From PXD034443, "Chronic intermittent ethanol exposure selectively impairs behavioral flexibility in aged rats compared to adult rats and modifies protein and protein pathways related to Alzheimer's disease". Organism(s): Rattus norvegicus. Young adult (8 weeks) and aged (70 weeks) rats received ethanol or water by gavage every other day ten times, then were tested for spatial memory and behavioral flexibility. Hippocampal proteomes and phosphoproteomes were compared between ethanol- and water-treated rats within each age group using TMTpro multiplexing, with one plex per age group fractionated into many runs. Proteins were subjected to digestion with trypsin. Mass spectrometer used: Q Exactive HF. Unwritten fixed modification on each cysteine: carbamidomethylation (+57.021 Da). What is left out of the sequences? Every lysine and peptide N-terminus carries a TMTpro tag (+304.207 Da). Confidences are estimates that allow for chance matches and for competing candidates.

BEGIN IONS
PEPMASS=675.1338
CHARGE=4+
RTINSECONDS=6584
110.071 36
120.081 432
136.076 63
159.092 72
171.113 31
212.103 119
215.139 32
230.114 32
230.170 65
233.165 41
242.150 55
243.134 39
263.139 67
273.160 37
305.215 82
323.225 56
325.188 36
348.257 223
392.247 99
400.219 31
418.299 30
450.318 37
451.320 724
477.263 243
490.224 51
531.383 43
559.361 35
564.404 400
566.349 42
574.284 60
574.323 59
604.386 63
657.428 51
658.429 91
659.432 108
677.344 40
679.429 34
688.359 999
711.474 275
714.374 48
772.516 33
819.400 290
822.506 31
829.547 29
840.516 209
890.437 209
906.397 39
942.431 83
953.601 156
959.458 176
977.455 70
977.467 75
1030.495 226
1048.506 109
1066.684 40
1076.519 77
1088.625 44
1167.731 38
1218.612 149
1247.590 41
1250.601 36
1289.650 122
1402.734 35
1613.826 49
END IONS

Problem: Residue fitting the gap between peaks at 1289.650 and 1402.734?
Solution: Gap of 113.084 observed, consistent with residue mass 113.084 for leucine or isoleucine (L/I).

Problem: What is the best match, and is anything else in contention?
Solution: GDPNMASAVAAIQTLLEFLK
Conf.: confident, 99%
Alternatives: none found

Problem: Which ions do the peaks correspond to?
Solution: 451.320 y1, 564.404 y2, 711.474 y3, 840.516 y4, 953.601 y5, 1066.684 y6, 1167.731 y7, 477.263 b2, 688.359 b4, 819.400 b5, 890.437 b6, 977.467 b7, 1048.506 b8, 1218.612 b10, 1289.650 b11, 1402.734 b12, 822.506 y4-H2O, 959.458 b7-H2O, 1030.495 b8-H2O, 1613.826 b14-H2O, 171.113 int(AV), 212.103 int(PN), 215.139 int(TL), 230.114 int(QT), 242.150 int(IQ), 243.134 int(LE), 120.081 immonium F, 305.215 intact tag

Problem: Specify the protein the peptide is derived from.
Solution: Translation initiation factor eIF2B subunit alpha (Eif2b1, Q64270), residues 16 to 35.